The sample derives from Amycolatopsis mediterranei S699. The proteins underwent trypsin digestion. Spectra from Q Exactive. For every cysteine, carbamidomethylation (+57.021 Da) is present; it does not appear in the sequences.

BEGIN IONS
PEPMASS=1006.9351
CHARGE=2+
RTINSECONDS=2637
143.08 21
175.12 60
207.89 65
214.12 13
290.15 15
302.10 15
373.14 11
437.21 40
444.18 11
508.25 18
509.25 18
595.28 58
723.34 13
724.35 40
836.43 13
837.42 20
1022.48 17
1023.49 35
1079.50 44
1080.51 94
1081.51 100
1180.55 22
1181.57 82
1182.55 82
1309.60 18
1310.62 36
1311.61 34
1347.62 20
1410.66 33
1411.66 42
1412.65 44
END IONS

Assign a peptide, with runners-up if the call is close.
1. AAADDCTQTGGELQSAFDR (0.99)

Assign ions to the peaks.
175.12 is y1, 595.28 is y5, 1079.50 is y10, 437.21 is y3, 1180.55 is y11, 143.08 is b2, 508.25 is y4, 1022.48 is y9, 302.10 is internal ADD, 290.15 is y2, 214.12 is b3, 836.43 is y7, 723.34 is y6, 444.18 is b5